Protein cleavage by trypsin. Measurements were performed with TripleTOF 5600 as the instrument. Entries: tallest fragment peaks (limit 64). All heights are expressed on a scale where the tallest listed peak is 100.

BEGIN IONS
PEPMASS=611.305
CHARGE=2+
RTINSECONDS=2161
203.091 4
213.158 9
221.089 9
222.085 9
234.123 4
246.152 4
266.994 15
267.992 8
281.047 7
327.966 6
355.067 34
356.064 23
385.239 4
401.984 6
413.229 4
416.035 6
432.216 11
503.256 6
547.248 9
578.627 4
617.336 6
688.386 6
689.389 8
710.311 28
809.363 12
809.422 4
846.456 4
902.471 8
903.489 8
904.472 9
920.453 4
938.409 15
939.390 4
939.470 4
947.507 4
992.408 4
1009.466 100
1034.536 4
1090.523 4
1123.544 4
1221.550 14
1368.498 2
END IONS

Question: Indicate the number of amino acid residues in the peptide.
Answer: A total of 10 residues.

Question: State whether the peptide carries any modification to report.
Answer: None to report.

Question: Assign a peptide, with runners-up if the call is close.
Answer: VIAEVYDQER
Match confidence: highly likely

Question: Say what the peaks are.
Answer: 432.216 is y3, 547.248 is y4, 710.311 is y5, 809.363 is y6, 938.409 is y7, 1009.466 is y8, 213.158 is b2, 413.229 is b4, 992.408 is y8-17, 385.239 is a4

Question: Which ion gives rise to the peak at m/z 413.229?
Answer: Assignment for m/z 413.229: b4, i.e. the first 4 residues (VIAE), charge 1+.